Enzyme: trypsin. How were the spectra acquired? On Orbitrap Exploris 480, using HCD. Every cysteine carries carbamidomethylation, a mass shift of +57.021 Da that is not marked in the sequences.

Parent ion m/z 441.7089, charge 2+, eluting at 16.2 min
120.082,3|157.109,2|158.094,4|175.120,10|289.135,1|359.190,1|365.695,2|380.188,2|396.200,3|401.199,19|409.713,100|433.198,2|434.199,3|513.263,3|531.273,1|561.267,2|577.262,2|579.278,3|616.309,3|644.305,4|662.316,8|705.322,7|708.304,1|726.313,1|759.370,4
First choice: RM(+15.99)AMAMR (0.65) or RMAM(+15.99)AMR (0.20) or RMAMAM(+15.99)R (0.05)
Too few site-determining ions to place the modification firmly.
Identified fragments under the best match: y1 = 175.12, y5 = 579.28, y6 = 726.31, b5 = 577.26, b5++ = 289.14, b6 = 708.30, y1-H2O = 157.11, y1-NH3 = 158.09, y3-H2O = 359.19, y6-CH4SO = 662.32, b5-CH4SO = 513.26, b6-CH4SO = 644.31, precursor-CH4SO++ = 409.71, precursor-NH3++ = 433.20